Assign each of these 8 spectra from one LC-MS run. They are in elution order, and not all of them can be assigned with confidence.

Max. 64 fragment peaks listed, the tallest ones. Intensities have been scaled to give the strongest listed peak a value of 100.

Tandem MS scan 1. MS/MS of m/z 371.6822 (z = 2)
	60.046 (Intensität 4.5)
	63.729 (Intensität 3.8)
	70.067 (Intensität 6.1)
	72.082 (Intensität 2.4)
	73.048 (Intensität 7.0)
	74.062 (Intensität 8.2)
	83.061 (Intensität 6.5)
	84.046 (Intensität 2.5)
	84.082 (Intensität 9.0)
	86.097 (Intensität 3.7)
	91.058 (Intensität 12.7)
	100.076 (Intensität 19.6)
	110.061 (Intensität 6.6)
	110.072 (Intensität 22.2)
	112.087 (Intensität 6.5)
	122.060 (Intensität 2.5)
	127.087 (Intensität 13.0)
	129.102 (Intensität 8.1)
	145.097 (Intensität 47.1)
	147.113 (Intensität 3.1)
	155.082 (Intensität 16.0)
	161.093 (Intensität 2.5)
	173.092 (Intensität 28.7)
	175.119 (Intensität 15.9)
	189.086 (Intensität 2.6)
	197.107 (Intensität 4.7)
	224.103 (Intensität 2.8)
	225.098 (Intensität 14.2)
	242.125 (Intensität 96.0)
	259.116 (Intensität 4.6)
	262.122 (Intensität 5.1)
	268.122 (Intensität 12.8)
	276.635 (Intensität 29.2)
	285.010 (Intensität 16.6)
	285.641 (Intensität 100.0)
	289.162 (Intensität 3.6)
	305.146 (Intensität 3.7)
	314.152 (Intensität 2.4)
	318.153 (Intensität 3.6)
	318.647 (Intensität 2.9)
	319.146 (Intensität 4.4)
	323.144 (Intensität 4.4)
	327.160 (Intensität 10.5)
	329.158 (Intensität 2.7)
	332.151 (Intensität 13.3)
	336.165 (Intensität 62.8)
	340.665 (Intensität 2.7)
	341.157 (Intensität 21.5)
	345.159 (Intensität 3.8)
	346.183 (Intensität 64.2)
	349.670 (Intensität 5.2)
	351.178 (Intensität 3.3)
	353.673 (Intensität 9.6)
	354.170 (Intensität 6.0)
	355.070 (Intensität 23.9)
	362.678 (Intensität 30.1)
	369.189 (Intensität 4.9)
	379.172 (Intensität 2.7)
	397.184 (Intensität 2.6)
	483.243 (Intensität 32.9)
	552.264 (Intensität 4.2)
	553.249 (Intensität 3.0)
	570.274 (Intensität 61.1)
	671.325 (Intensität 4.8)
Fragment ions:
y1 175.12
y2 289.16
y3 346.18
y4 483.24
y4^2 242.13
y5 570.27
y5^2 285.64
y6 671.33
y6^2 336.17
b2 173.09
b4 397.18
y3-17 329.16
y5-18 552.26
y5-17 553.25
y5-18^2 276.64
y6-18^2 327.16
b2-18 155.08
b4-18 379.17
a2 145.10
a4 369.19
prec-18^2 362.68
internal TS-28 161.09
internal TS 189.09
internal SH 225.10
imm H 110.07
imm R-17 112.09
First choice: ATSHGNR
Chance of being right: 99%
PTMs: none | Molecular formula: C28H47N13O11 | Calculated mass: 741.3518 Da | Explained intensity: 71%

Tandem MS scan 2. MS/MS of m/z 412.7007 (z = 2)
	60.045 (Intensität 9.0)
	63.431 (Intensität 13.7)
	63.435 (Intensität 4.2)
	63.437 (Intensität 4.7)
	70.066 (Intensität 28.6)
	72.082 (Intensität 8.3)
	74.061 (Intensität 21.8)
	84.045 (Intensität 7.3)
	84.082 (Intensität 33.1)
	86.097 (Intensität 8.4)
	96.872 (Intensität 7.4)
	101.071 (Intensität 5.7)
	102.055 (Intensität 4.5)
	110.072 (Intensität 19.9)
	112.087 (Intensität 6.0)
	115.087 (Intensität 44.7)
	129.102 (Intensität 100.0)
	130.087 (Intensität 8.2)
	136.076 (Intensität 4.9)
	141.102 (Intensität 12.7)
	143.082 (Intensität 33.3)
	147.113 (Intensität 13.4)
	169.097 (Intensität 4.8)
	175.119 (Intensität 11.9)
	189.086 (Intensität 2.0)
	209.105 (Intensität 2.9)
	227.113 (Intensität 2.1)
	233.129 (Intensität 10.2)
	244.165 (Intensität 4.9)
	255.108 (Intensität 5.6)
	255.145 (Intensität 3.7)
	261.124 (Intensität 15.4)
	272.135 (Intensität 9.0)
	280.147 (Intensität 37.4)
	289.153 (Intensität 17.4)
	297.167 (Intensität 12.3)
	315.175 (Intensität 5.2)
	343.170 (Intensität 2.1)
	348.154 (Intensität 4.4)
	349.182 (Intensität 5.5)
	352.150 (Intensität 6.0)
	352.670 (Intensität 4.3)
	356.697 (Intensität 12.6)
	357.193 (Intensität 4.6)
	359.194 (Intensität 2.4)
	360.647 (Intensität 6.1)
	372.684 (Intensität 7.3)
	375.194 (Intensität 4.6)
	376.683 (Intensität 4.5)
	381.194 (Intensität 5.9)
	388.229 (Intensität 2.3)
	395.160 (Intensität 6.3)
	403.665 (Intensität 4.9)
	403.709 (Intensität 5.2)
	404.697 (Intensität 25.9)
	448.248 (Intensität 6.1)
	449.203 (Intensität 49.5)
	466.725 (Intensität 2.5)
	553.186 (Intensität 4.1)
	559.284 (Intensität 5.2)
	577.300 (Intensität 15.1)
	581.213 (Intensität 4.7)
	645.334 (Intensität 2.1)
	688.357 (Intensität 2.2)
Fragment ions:
y1 175.12
y3 375.19
y5 577.30
y5^2 289.15
b3 348.15
b4 449.20
y3-18 357.19
y5-18 559.28
y5-18^2 280.15
imm V 72.08
imm T 74.06
imm E-18 84.05
imm E 102.06
imm R-17 112.09
First choice: M(+15.99)VTTAER via the M+1 peak
Chance of being right: 65%
Runners-up: none of these, 35%

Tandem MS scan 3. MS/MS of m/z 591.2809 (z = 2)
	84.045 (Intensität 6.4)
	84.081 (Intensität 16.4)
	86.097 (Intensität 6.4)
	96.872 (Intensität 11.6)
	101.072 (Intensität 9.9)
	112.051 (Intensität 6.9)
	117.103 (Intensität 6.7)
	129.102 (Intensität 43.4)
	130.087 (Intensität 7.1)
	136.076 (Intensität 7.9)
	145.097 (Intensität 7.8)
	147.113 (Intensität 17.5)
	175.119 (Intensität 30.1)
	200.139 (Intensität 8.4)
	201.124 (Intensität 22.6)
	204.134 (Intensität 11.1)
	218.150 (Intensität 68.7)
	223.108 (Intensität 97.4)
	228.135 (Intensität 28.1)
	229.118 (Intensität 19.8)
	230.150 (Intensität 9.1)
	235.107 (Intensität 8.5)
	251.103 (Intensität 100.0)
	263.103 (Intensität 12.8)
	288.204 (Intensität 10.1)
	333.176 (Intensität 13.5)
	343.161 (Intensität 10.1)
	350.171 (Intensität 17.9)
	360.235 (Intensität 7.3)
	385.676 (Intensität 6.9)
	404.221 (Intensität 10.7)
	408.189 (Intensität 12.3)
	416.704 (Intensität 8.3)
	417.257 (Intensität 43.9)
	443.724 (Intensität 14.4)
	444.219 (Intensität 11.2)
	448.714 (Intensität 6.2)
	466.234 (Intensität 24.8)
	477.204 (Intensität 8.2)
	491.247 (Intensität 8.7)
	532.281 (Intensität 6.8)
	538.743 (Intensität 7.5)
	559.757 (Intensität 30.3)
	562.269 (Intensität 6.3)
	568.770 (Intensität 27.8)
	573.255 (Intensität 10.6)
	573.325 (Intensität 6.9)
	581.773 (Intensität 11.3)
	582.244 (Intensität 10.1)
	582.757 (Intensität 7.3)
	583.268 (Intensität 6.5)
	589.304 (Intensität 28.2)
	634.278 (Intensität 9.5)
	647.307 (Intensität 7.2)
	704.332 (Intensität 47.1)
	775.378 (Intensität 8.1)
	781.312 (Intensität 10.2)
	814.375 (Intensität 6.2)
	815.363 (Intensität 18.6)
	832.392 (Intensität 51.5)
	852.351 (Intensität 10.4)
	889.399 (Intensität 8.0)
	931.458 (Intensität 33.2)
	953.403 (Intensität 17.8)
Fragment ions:
y1 147.11
y3 333.18
y6 704.33
b2 201.12
b4 477.20
y1-18 129.10
y1-17 130.09
y5-18 573.26
prec-18^2 581.77
imm E-18 84.05
imm K-17 84.08
imm L/I 86.10
First choice: TVEM(+15.99)IEEADK via the M+1 peak
Chance of being right: 25%
Runners-up: none of these, 75%

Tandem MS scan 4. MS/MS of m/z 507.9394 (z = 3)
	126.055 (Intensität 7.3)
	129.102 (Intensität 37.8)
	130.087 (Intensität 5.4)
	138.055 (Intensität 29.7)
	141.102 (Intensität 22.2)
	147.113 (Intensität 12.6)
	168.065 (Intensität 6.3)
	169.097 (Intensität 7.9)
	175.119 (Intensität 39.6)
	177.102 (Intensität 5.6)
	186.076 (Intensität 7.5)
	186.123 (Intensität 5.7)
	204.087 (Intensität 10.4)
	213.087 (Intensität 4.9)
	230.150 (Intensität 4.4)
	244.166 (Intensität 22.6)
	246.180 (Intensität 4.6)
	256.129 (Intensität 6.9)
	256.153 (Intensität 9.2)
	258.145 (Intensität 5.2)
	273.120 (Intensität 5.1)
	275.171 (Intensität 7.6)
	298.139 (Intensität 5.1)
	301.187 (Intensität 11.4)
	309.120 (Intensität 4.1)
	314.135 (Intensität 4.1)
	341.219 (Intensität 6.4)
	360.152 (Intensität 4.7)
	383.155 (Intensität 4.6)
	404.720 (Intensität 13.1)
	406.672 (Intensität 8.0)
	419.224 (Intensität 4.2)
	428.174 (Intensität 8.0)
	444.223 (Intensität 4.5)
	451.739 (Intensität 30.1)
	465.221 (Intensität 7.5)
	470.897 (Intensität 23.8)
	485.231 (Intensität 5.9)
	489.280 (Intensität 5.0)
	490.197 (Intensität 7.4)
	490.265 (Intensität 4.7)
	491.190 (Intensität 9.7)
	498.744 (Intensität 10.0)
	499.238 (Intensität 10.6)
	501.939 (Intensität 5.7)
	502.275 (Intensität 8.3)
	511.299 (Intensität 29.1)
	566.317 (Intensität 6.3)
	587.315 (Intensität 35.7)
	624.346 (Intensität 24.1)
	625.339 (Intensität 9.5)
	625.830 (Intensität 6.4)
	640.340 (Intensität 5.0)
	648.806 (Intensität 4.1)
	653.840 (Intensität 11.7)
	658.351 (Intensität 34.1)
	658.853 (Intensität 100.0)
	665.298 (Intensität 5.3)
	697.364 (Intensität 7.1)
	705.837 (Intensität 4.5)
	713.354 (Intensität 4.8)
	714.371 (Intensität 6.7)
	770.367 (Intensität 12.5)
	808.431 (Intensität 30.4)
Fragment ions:
y1 175.12
y5 511.30
y5^2 256.15
y6 640.34
y8 808.43
y8^2 404.72
y12^2 653.84
y13^2 697.36
b6 714.37
b5-18^2 256.13
prec-18^3 501.94
internal PAE 298.14
internal PDT 314.14
prec-18^3 iso1 502.28
First choice: KSPDTK(+57.02)PAEPAAPR
Chance of being right: 25%
Runners-up: KSPD(+57.02)TKPAEPAAPR, 20%; K(+57.02)SPDTKPAEPAAPR, 20%; (+57.02)-KSPDTKPAEPAAPR, 5%; none of these, 30%
The site of the modification is ambiguous.

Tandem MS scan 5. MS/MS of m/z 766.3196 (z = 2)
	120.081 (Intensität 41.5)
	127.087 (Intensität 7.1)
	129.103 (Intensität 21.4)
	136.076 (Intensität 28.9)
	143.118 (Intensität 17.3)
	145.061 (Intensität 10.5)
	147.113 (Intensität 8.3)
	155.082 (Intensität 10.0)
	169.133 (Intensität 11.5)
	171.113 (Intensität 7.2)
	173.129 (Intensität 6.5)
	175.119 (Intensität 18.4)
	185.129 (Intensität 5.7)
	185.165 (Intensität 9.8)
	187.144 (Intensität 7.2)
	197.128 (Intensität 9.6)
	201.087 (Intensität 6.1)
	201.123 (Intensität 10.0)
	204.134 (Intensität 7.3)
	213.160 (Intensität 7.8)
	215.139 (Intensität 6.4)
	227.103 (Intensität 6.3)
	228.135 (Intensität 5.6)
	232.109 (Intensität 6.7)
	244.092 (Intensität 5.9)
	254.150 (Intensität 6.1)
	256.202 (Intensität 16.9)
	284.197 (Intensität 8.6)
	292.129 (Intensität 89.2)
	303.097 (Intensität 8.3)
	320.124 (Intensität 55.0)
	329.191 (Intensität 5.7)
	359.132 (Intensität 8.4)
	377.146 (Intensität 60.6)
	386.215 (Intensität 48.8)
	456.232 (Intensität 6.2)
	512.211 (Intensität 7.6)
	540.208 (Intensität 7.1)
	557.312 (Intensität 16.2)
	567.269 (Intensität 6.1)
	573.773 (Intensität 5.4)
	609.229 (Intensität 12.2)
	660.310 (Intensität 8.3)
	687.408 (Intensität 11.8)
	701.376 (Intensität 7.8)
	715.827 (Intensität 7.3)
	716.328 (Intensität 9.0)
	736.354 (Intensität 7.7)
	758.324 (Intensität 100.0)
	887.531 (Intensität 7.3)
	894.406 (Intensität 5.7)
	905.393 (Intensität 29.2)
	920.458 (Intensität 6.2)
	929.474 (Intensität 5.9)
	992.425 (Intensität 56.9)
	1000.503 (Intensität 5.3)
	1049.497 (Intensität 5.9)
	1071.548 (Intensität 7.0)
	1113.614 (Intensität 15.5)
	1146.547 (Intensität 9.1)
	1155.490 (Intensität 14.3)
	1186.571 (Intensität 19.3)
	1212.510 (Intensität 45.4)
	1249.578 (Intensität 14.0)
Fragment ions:
y1 175.12
y3 329.19
y4 386.22
y7 758.32
y8 905.39
y9 992.43
y10 1155.49
y11 1212.51
b2 320.12
b3 377.15
b4 540.21
b3-18 359.13
b5-18 609.23
a1 145.06
a2 292.13
a4 512.21
internal GP-28 127.09
internal GP 155.08
imm F 120.08
imm Y 136.08
First choice: (+57.02)-DFGYSFPC(+57.02)DGPGR
Chance of being right: 55%
Runners-up: D(+57.02)FGYSFPC(+57.02)DGPGR, 15%; none of these, 30%
The site of the modification is ambiguous.

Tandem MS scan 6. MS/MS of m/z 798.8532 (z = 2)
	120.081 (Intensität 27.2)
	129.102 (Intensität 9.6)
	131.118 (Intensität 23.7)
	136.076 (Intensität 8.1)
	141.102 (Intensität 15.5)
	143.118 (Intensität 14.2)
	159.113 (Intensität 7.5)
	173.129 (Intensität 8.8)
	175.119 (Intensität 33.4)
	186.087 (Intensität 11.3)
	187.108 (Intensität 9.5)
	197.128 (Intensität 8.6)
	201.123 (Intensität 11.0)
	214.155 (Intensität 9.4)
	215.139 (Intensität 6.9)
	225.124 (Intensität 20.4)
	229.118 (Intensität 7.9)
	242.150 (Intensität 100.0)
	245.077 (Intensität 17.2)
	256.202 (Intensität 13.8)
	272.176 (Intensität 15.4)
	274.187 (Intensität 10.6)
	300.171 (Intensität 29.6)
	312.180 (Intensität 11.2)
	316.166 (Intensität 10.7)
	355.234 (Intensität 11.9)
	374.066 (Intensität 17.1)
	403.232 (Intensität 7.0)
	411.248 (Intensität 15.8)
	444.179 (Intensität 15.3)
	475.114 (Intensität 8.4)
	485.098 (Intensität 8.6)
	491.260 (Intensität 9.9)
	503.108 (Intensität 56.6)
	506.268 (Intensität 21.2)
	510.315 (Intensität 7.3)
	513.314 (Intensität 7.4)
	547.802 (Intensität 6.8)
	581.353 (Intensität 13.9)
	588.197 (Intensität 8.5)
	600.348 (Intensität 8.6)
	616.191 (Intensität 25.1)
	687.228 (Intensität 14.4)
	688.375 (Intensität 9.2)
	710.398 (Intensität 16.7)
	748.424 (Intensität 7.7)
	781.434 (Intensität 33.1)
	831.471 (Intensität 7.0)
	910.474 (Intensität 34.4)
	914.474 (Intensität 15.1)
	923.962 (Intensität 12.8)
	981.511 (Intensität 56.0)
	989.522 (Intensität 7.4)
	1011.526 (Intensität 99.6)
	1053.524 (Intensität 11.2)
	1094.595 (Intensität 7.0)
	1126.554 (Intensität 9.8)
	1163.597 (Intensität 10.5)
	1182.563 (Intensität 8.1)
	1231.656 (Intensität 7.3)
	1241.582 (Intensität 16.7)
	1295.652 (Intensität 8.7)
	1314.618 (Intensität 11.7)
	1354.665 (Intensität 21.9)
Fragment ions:
y1 175.12
y2 312.18
y3 411.25
y4 510.32
y5 581.35
y6 710.40
y7 781.43
y8 910.47
y9 981.51
y9^2 491.26
y10 1094.60
y10^2 547.80
b3 374.07
b4 503.11
b5 616.19
b6 687.23
b4-18 485.10
a4 475.11
a5 588.20
First choice: C(+39.99)DDEIAEAEAVVHR
Chance of being right: 70%
Runners-up: none of these, 30%

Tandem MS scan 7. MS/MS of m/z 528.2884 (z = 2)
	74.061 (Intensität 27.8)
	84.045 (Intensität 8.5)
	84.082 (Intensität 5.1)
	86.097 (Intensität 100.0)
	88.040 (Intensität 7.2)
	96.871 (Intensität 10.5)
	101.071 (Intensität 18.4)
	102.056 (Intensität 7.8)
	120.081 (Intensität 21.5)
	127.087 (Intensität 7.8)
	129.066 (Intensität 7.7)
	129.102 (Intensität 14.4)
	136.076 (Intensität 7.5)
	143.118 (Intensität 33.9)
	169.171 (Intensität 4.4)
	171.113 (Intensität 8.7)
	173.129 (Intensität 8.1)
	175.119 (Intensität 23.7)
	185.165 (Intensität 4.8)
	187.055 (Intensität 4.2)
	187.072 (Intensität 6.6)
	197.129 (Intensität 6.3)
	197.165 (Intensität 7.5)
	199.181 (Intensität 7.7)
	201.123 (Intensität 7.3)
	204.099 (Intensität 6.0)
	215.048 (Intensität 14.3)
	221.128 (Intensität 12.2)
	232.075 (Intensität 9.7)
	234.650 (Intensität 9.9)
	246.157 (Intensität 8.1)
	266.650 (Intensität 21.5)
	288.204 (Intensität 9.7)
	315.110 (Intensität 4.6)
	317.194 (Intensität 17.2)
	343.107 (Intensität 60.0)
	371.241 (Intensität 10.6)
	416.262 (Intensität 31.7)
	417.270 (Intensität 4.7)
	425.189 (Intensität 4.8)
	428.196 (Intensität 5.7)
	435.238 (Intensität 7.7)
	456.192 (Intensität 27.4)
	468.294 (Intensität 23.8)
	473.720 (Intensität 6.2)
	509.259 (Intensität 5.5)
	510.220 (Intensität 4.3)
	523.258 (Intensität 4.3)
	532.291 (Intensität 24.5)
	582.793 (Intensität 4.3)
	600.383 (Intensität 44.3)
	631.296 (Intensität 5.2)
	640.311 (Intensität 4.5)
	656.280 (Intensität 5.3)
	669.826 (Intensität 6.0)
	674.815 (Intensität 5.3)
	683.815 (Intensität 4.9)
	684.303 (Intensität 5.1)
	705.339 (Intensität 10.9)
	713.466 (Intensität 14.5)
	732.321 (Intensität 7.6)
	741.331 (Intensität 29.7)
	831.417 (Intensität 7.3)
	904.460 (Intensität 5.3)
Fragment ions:
y1 175.12
y2 246.16
y3 317.19
y4 416.26
y6 600.38
y7 713.47
b2 215.05
b3 343.11
b4 456.19
b6 640.31
a2 187.06
a3 315.11
a4 428.20
internal VA-28 143.12
internal VA 171.11
imm Q-17 84.05
imm L/I 86.10
imm Q 101.07
First choice: C(+39.99)AQLALVAAR
Chance of being right: 75%
Runners-up: none of these, 25%

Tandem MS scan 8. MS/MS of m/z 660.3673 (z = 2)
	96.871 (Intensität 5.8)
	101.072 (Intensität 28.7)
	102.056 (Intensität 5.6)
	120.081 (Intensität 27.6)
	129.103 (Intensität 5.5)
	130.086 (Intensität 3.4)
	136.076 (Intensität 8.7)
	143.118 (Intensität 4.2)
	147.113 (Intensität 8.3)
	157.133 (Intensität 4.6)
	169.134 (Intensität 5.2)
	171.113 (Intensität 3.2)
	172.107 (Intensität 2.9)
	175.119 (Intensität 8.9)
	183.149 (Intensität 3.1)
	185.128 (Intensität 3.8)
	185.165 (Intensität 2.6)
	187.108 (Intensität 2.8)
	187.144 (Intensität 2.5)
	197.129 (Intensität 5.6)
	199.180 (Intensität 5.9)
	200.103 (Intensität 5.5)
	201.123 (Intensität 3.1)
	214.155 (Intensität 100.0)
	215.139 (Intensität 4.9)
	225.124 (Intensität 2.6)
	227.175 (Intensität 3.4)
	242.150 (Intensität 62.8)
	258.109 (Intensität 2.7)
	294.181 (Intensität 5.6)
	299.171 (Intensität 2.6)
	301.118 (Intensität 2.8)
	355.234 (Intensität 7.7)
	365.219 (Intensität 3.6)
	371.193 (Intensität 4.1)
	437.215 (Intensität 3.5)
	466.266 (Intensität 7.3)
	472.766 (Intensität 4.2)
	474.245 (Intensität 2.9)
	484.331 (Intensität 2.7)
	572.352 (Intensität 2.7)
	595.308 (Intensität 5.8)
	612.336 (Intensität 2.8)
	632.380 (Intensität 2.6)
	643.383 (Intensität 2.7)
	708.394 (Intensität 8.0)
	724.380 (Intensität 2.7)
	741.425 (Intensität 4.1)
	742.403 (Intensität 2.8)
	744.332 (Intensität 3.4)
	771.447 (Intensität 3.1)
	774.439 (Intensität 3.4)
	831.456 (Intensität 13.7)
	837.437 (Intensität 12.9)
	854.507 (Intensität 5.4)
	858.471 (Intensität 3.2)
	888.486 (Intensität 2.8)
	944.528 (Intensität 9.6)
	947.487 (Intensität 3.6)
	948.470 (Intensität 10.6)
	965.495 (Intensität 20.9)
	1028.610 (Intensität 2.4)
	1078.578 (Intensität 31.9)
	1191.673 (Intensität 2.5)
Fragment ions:
y1 147.11
y2 294.18
y3 365.22
y4 466.27
y5 595.31
y6 708.39
y7 837.44
y8 965.50
y9 1078.58
y10 1191.67
b2 242.15
b3 355.23
b5 612.34
y1-18 129.10
y1-17 130.09
y8-18 947.49
y8-17 948.47
y8-18^2 474.25
a1 101.07
a2 214.16
internal LI-28 199.18
internal LI 227.18
internal QE 258.11
internal IQE 371.19
imm E 102.06
imm F 120.08
First choice: (+57.02)-ALIQELETAFK
Chance of being right: 80%
Runners-up: none of these, 20%

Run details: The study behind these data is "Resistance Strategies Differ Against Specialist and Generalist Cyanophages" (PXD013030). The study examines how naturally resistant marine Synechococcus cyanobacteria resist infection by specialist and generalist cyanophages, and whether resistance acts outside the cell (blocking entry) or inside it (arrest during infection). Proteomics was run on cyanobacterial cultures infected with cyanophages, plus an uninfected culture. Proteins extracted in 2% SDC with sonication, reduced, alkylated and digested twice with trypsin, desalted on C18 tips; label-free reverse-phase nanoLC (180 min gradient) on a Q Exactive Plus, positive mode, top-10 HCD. Sample details: organism: Synechococcus; treatment: cyanophage infection. For digestion, trypsin was used. The technique used to fragment the peptides was HCD.